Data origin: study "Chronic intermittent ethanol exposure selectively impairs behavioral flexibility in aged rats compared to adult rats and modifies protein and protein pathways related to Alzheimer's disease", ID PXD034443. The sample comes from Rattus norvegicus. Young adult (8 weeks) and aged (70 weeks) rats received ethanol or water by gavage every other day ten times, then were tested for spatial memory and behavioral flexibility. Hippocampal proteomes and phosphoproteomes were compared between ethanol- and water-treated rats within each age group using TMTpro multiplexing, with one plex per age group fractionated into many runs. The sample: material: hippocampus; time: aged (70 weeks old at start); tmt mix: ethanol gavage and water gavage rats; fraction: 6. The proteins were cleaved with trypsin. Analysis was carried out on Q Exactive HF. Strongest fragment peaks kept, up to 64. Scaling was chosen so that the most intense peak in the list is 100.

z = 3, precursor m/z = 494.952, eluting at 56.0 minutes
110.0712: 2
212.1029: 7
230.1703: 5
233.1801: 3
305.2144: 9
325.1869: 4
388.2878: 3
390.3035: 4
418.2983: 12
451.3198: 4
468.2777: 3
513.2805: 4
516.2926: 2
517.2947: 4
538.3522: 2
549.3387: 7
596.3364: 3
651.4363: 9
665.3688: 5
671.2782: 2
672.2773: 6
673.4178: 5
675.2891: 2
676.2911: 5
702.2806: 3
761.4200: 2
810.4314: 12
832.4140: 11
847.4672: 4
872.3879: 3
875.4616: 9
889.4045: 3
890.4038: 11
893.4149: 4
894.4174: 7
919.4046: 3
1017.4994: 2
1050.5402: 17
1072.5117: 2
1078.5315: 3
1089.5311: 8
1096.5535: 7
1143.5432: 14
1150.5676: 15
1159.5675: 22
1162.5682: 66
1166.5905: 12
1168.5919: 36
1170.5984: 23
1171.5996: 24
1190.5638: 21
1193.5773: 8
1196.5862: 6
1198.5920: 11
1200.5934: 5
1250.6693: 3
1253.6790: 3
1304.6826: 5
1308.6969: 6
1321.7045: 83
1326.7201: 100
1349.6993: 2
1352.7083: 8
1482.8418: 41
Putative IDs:
1. (tmtpro)-YQVDLSK(tmtpro), carrying a sodium ion in place of a proton (+21.982 Da) at an undetermined site | 40%
Precursor neutral mass: 1481.834 Da
Annotated peaks:
110.0712: 2 <none>
212.1029: 7 <none>
230.1703: 5 <none>
233.1801: 3 <none>
305.2144: 9 <intact tag>
325.1869: 4 <none>
388.2878: 3 <none>
390.3035: 4 <none>
418.2983: 12 <none>
451.3198: 4 <y1>
468.2777: 3 <b1>
513.2805: 4 <none>
516.2926: 2 <none>
517.2947: 4 <none>
538.3522: 2 <y2>
549.3387: 7 <none>
596.3364: 3 <b2>
651.4363: 9 <y3>
665.3688: 5 <none>
671.2782: 2 <none>
672.2773: 6 <none>
673.4178: 5 <none>
675.2891: 2 <none>
676.2911: 5 <none>
702.2806: 3 <none>
761.4200: 2 <none>
810.4314: 12 <none>
832.4140: 11 <b4>
847.4672: 4 <none>
872.3879: 3 <none>
875.4616: 9 <none>
889.4045: 3 <none>
890.4038: 11 <none>
893.4149: 4 <none>
894.4174: 7 <none>
919.4046: 3 <none>
1017.4994: 2 <none>
1050.5402: 17 <none>
1072.5117: 2 <none>
1078.5315: 3 <none>
1089.5311: 8 <none>
1096.5535: 7 <none>
1143.5432: 14 <none>
1150.5676: 15 <none>
1159.5675: 22 <none>
1162.5682: 66 <none>
1166.5905: 12 <none>
1168.5919: 36 <none>
1170.5984: 23 <none>
1171.5996: 24 <none>
1190.5638: 21 <none>
1193.5773: 8 <none>
1196.5862: 6 <none>
1198.5920: 11 <none>
1200.5934: 5 <none>
1250.6693: 3 <none>
1253.6790: 3 <none>
1304.6826: 5 <none>
1308.6969: 6 <none>
1321.7045: 83 <none>
1326.7201: 100 <none>
1349.6993: 2 <none>
1352.7083: 8 <none>
1482.8418: 41 <parent>